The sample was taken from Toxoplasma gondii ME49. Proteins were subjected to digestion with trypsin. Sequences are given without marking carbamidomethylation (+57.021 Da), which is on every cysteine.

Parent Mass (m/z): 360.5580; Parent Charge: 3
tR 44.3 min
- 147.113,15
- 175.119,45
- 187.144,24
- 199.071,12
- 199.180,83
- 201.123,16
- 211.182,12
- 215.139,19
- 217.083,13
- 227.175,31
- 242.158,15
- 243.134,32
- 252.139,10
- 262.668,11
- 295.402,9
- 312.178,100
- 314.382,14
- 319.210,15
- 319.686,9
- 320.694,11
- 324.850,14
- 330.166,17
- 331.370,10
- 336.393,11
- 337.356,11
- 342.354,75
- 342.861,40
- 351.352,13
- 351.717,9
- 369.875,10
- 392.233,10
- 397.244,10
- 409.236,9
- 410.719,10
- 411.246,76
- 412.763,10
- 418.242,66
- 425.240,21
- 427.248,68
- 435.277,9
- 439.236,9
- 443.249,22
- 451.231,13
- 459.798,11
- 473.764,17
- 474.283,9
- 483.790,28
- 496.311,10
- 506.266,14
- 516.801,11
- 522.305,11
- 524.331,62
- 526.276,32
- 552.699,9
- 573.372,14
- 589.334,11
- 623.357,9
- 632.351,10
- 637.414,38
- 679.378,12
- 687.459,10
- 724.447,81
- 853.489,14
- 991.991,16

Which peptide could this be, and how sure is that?
LLESLLVHR
Posterior probability: 99%
Other possibilities: none in contention

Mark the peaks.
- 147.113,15 unassigned
- 175.119,45 y1
- 187.144,24 unassigned
- 199.071,12 internal ES-H2O
- 199.180,83 a2
- 201.123,16 internal SL
- 211.182,12 unassigned
- 215.139,19 internal LE-CO
- 217.083,13 internal ES
- 227.175,31 b2
- 242.158,15 unassigned
- 243.134,32 internal LE
- 252.139,10 unassigned
- 262.668,11 y4²⁺
- 295.402,9 unassigned
- 312.178,100 y2
- 314.382,14 unassigned
- 319.210,15 y5²⁺
- 319.686,9 unassigned
- 320.694,11 unassigned
- 324.850,14 unassigned
- 330.166,17 internal LES
- 331.370,10 unassigned
- 336.393,11 unassigned
- 337.356,11 unassigned
- 342.354,75 unassigned
- 342.861,40 unassigned
- 351.352,13 unassigned
- 351.717,9 unassigned
- 369.875,10 unassigned
- 392.233,10 unassigned
- 397.244,10 unassigned
- 409.236,9 unassigned
- 410.719,10 unassigned
- 411.246,76 y3
- 412.763,10 unassigned
- 418.242,66 y7-H2O²⁺
- 425.240,21 b4-H2O
- 427.248,68 y7²⁺
- 435.277,9 unassigned
- 439.236,9 unassigned
- 443.249,22 b4
- 451.231,13 unassigned
- 459.798,11 unassigned
- 473.764,17 unassigned
- 474.283,9 unassigned
- 483.790,28 y8²⁺
- 496.311,10 unassigned
- 506.266,14 unassigned
- 516.801,11 unassigned
- 522.305,11 unassigned
- 524.331,62 y4
- 526.276,32 unassigned
- 552.699,9 unassigned
- 573.372,14 unassigned
- 589.334,11 unassigned
- 623.357,9 unassigned
- 632.351,10 unassigned
- 637.414,38 y5
- 679.378,12 unassigned
- 687.459,10 unassigned
- 724.447,81 y6
- 853.489,14 y7
- 991.991,16 unassigned

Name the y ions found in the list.
y1, y2, y3, y4, y5, y6, y7 and y8.